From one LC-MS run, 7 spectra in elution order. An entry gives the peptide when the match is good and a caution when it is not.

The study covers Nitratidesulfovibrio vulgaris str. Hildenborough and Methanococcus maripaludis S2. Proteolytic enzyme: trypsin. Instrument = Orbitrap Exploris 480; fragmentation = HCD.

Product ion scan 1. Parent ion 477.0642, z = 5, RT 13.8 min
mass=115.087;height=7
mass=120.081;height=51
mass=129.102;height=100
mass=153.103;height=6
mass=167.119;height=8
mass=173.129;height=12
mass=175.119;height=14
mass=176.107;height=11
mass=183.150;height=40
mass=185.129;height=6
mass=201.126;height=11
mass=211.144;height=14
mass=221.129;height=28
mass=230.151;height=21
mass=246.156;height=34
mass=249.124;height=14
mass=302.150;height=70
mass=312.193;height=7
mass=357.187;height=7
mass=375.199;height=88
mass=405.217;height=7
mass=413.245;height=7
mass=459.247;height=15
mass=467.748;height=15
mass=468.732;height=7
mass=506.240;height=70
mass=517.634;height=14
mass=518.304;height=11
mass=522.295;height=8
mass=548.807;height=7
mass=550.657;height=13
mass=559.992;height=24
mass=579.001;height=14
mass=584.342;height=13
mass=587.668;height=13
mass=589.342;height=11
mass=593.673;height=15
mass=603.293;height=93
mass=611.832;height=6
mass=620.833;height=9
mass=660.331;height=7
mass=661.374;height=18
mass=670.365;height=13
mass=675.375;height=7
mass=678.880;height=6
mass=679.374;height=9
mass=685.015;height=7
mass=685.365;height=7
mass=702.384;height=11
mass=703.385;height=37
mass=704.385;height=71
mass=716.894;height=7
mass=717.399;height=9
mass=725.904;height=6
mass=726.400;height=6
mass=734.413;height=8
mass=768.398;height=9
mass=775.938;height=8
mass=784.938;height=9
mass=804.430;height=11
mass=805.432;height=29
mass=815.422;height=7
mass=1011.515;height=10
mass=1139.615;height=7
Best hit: VTKPINKEADGSVKPITPMEAR
Reliability: 99%
PTMs: none; Molecular formula: C103H177N29O33S; Theoretical neutral mass: 2380.2784 Da; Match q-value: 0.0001; Protein match: DNA-directed RNA polymerase (rpoB2, Q6LXJ0)
Matched peaks:
y5 603.293
y3 375.199
y5(2+) 302.150
y4 506.240
internal PI-CO 183.150
y2 246.156
b16(3+) 559.992
internal TK 230.151
b17(3+) 593.673
internal PI 211.144
y1 175.119
b13(2+) 670.365
a2 173.129
b2 201.126
b12(2+) 620.833
b14(2+) 734.413
b15(3+) 522.295
y3-H2O 357.187
b10(2+) 548.807
b3-NH3 312.193
b12-H2O(2+) 611.832
b14-NH3(2+) M+1 726.400
b14-NH3(2+) 725.904

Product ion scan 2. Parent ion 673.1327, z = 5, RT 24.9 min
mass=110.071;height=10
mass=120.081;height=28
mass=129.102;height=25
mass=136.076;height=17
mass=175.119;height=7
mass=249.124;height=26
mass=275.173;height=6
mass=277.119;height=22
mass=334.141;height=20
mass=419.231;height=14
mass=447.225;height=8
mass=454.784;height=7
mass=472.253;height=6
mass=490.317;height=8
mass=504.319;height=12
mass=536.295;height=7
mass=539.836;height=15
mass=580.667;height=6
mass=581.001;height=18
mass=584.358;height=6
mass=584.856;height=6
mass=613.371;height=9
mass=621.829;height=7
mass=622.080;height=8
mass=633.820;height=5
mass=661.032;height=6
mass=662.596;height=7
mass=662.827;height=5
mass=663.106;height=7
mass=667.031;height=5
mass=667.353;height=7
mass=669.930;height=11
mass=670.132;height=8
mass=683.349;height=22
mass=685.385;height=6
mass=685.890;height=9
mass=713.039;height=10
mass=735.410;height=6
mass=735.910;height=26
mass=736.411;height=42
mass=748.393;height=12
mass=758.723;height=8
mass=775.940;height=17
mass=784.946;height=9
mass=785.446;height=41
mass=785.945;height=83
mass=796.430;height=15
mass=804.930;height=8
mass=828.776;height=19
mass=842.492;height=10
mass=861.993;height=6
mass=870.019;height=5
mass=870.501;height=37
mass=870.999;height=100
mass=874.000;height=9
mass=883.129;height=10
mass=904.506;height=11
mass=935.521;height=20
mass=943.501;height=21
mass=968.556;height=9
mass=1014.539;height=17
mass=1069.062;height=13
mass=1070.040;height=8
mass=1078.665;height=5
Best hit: [Gln->pyro-Glu]-QDGNETAYPIHPSNVM[Oxidation]ITKLDESDEKRFK
Reliability: 60%
Also possible: something else (prob. 40%)
Matched peaks:
immonium F 120.081
y1-H2O 129.102
immonium Y 136.076
y13-NH3(2+) 796.430
y12(2+) 748.393
immonium H 110.071
y13(2+) 804.930
y10(2+) 633.820

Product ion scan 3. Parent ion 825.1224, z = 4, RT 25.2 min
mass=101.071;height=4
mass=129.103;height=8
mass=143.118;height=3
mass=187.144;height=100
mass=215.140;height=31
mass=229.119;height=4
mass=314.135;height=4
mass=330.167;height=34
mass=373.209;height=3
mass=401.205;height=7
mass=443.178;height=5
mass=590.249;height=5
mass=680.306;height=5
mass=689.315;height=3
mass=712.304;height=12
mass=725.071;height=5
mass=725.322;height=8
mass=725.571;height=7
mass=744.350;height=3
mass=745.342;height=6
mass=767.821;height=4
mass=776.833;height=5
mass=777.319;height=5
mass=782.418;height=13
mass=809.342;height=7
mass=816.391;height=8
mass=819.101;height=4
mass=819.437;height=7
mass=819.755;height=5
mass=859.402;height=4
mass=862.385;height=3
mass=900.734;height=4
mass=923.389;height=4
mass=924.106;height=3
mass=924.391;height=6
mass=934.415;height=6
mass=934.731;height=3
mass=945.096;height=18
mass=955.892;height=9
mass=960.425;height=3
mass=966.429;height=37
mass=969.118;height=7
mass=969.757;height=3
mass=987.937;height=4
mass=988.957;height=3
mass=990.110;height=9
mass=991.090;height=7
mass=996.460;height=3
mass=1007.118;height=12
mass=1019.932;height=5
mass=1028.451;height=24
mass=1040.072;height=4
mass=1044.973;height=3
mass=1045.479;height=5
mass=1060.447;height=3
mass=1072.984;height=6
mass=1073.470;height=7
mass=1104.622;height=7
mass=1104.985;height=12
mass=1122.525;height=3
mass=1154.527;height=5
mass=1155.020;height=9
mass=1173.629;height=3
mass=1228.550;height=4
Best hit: TLDAPTDEFVGLKGGEDEPHEHNPM[Oxidation]M[Oxidation]GWR
Reliability: 90%
PTMs: oxidation on M25 and oxidation on M26; Molecular formula: C141H209N39O49S2; Theoretical neutral mass: 3296.4503 Da; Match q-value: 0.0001; Protein match: Phosphoenolpyruvate synthase (ppsA, Q6LY97)
Matched peaks:
a2 187.144
y25(3+) 966.429
b3 330.167
b2 215.140
y27(3+) 1028.451
y19(2+) 1104.985
y16(2+) 955.892
y20(2+) M+1 1155.020
y26(3+) 990.110
b4 401.205
y6 809.342
y19-CH4SO(2+) 1072.984
y20(2+) 1154.527
y17(2+) 1019.932
y12(2+) 776.833
internal PTDEF 590.249
internal PTDE 443.178
y7 923.389
internal PTD 314.135
y17-CH4SO(2+) 987.937
internal LD 229.119
y12-H2O(2+) 767.821
internal PTDEFV 689.315
y8 1060.447
y20-CH4SO(2+) 1122.525
a4 373.209

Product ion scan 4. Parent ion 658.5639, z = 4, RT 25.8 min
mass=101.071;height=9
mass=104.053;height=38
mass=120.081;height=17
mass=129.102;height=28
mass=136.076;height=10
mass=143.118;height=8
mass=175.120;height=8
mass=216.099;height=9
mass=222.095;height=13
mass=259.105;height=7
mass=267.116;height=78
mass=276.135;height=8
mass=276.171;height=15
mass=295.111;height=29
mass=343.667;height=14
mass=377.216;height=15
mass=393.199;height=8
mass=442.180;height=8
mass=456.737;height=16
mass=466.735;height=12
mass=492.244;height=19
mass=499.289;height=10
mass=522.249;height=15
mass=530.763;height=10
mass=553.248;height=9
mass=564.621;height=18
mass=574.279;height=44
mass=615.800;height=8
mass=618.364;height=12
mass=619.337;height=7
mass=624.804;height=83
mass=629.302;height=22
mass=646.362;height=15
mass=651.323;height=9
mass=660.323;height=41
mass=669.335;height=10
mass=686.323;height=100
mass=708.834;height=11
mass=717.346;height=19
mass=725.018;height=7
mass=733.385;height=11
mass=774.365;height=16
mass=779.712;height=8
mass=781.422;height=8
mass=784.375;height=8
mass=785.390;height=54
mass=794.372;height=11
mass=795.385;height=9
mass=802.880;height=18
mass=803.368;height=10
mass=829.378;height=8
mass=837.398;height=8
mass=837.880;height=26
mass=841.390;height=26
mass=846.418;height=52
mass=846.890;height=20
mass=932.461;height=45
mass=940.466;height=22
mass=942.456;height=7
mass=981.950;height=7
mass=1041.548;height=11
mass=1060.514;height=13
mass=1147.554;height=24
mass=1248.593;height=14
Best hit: MYFKVDGVSGNNATSQFVGHDTTR
Reliability: 99%
PTMs: none; Molecular formula: C113H171N33O38S; Theoretical neutral mass: 2630.2183 Da; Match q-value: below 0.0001; Protein match: Small ribosomal subunit protein eS1 (rps3ae, Q6LZG0)
Matched peaks:
y6 686.323
y11(2+) 624.804
a2 267.116
y7 785.390
y8 932.461
y10(2+) 574.279
y12(2+) 660.323
immonium M 104.053
b2 295.111
b7 841.390
y16-NH3(2+) 837.880
y10 1147.554
y5 629.302
b8 940.466
y13(2+) 717.346
y4 492.244
y15(2+) 802.880
immonium F 120.081
y14(2+) 774.365
y9-NH3(2+) 522.249
y2 276.171
y3 377.216
y6(2+) 343.667
y11 1248.593
y9 1060.514
y8(2+) 466.735
y15-NH3(2+) 794.372
y13-NH3(2+) 708.834
y9(2+) 530.763
immonium Y 136.076
immonium Q 101.071
internal SQ 216.099
b4-NH3 553.248
b6 784.375
y11-H2O(2+) 615.800
y22(3+) 779.712
y7(2+) 393.199
internal QF 276.135
y1 175.120
b3 442.180
internal SGN 259.105
y19(2+) 981.950

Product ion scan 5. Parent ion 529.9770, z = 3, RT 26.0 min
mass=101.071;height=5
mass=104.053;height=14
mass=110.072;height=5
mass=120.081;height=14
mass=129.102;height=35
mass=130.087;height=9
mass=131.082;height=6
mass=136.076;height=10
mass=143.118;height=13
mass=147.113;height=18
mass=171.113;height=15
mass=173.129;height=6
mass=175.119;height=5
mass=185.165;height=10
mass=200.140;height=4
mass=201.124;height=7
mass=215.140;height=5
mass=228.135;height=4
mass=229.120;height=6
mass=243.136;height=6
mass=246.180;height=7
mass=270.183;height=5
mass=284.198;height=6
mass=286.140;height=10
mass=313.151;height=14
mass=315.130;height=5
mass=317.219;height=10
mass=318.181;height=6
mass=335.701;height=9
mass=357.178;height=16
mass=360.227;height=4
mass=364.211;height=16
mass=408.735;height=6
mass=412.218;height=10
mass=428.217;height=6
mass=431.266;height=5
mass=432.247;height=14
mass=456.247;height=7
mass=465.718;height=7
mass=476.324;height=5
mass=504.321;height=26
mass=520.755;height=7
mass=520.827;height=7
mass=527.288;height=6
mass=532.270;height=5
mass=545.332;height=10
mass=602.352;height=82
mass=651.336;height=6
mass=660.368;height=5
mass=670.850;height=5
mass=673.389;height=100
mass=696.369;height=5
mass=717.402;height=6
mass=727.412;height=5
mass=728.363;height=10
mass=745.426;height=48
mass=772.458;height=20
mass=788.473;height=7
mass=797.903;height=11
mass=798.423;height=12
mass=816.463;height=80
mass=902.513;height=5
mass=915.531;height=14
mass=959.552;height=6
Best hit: KIYVPSGAVAGIDAVK
Reliability: 99%
PTMs: none; Molecular formula: C73H122N18O21; Theoretical neutral mass: 1586.9032 Da; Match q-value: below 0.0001; Protein match: L-aspartate dehydrogenase (nadX, Q6LZ92)
Matched peaks:
y7 673.389
y6 602.352
b8 816.463
b7 745.426
y1-H2O 129.102
b4 504.321
y8 772.458
y1 147.113
b7-H2O(2+) 364.211
internal AGID 357.178
internal AV 171.113
internal PSGA 313.151
y4 432.247
b9 915.531
internal AV-CO 143.118
immonium Y 136.076
internal GID 286.140
y5 545.332
y3 317.219
internal PSGAV 412.218
b6-H2O(2+) 335.701
y1-NH3 130.087
y2 246.180
a8 788.473
internal ID-CO 201.124
b8(2+) 408.735
internal ID 229.120
a4 476.324
b7-H2O 727.412
internal GAV 228.135

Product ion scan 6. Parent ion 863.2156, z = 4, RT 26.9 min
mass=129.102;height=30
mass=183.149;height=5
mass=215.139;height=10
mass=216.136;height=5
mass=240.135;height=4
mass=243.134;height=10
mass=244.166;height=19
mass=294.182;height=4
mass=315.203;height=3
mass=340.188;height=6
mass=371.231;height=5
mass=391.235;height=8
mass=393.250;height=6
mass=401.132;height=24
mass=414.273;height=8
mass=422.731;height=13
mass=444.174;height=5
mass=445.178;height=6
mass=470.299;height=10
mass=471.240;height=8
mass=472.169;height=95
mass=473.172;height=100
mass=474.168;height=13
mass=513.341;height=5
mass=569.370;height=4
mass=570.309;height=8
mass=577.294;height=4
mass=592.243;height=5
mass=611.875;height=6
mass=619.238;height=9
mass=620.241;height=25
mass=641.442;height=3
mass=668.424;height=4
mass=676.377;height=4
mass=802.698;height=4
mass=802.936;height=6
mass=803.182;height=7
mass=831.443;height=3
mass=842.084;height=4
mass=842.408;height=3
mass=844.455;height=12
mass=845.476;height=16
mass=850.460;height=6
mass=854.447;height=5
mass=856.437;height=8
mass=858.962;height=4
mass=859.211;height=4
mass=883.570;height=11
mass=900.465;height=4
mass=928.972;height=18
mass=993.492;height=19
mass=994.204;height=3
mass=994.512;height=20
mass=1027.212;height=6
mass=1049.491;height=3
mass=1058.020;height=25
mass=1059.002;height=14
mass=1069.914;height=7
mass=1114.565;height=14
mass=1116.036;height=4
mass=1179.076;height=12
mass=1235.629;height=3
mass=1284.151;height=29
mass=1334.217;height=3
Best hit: IEKVVSKVPLEIEEGNNMRPELTPAVETTAR
Reliability: 90%
PTMs: none; Molecular formula: C149H253N41O50S; Theoretical neutral mass: 3448.8236 Da; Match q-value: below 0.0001; Protein match: Flagella accessory protein D (flaD, Q6LWN9)
Matched peaks:
y23(2+) 1284.151
y19(2+) 1058.020
y18(2+) 993.492
y17(2+) 928.972
y20(2+) 1114.565
y8(2+) 422.731
y21(2+) 1179.076
y8 844.455
b8 883.570
b4 470.299
b2 243.134
a2 215.139
internal KVVS 414.273
y23(3+) 856.437
y29(3+) 1069.914
b11(2+) 611.875
y28(3+) 1027.212
internal PLE 340.188
b3 371.231
y6 676.377
prec-NH3(4+) 858.962
b5 569.370
prec-NH3(4+) M+1 859.211
y16(2+) 900.465
b12(2+) 668.424
y5 577.294
y22(2+) 1235.629
y19-NH3(2+) 1049.491
y27(3+) 994.204
internal VSK 315.203

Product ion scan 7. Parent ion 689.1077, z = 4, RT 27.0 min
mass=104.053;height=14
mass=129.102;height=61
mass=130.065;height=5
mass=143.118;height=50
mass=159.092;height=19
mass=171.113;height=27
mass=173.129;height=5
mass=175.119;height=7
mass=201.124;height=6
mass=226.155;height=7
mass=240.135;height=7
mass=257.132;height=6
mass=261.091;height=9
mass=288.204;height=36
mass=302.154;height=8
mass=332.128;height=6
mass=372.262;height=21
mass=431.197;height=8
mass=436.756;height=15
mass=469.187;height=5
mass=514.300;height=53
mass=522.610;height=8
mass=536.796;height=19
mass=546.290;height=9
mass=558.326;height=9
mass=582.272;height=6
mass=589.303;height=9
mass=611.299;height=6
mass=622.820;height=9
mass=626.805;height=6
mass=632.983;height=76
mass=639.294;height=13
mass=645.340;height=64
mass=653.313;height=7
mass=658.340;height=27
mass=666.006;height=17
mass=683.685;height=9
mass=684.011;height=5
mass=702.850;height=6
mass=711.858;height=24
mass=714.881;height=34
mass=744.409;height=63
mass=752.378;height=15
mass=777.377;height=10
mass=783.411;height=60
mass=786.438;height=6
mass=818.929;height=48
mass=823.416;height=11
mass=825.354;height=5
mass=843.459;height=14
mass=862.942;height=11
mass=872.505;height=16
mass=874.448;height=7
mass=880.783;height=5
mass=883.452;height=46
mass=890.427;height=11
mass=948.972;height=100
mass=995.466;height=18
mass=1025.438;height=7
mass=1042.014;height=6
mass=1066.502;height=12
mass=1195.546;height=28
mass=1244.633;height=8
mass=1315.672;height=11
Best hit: ISSVYKADTIKYEPEWGDLADPKK
Reliability: 90%
PTMs: none; Molecular formula: C126H193N29O40; Theoretical neutral mass: 2752.3960 Da; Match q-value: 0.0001; Protein match: Aspartate aminotransferase (aspC, Q6M080)
Matched peaks:
y1-H2O 129.102
y3 372.262
immonium W 159.092
y8 843.459
b15(2+) 862.942
y5 558.326
b2 201.124
y7 786.438
b18(2+) 1042.014
y23(3+) 880.783
a2 173.129
Probably mixed in: AVMEAHLAGDAEKVMPEIR, charge 3, m/z 689.69; its peaks: b2 171.113, y1 175.119, y2 288.204, b3 302.154, b4 431.197, y4 514.300, b6 639.294, y5 645.340, y6 744.409, b7 752.378, b8 823.416, y7 872.505, b10 995.466, b11 1066.502, b12 1195.546, y11 1244.633, y12 1315.672